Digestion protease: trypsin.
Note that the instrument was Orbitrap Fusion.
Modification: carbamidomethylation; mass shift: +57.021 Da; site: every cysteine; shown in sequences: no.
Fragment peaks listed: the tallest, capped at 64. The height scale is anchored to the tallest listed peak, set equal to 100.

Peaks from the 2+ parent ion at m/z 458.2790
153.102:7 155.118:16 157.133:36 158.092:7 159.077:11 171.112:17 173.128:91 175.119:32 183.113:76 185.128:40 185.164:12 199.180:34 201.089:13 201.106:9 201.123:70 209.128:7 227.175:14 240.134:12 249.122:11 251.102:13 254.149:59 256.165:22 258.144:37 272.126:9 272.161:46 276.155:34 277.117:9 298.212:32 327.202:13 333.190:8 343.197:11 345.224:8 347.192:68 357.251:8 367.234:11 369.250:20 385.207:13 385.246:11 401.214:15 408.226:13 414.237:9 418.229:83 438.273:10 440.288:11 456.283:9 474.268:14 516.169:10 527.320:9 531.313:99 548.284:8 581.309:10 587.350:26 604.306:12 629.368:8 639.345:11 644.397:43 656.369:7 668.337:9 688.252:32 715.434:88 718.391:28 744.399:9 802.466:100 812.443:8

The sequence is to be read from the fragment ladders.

The precursor, m/z 458.2790 with charge state 2+, has neutral mass 914.543 Da.

In the y series, reading runs from the C-terminus and begins at water plus a proton (19.018):
y2 276.155: +257.137 = a mass that would fit E + K, or R + T
y3 347.192: +71.037 = A
y4 418.229: +71.037 = A
y5 531.313: +113.084 = L/I
y6 644.397: +113.084 = L/I
y7 715.434: +71.037 = A
y8 802.466: +87.032 = S
MH+ exceeds the last y ion by 113.08, corresponding to L/I

b series, N-terminal residue first, counted from a proton (1.007):
b2 201.123: +200.116 = a mass that would fit L/I + S, or T + V
b3 272.161: +71.038 = A
b4 385.246: +113.085 = L/I

Together the steps give LSALLAA(257.137 Da), with each open stretch written as its mass. Mass does not tell L from I, so L stands for either.

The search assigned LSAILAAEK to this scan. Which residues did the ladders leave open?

The gap of 257.137 is EK, calculated 257.138.
The peptide's calculated mass is 914.544 Da.

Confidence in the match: 99%
Explained peaks: int(AI-CO) at 157.133; int(SA) at 159.077; a2 at 173.128; b2-H2O at 183.113; int(AI) at 185.128; int(IL-CO) at 199.180; y4-NH3++ at 201.106; b2 at 201.123; int(IL) at 227.175; b3-H2O at 254.149; int(LAA) at 256.165; y2-H2O at 258.144; int(AAE) at 272.126; b3 at 272.161; y2 at 276.155; int(AIL) at 298.212; y3 at 347.192; a4 at 357.251; b4-H2O at 367.234; int(AILA) at 369.250; int(LAAE) at 385.207; b4 at 385.246; y4 at 418.229; y5 at 531.313; y6 at 644.397; y7 at 715.434; y8 at 802.466
Further peaks fit a co-eluting peptide: TPMLEAVR (2+), giving y1 at 175.119; y3 at 345.224; y4 at 474.268; y5 at 587.350; y6 at 718.391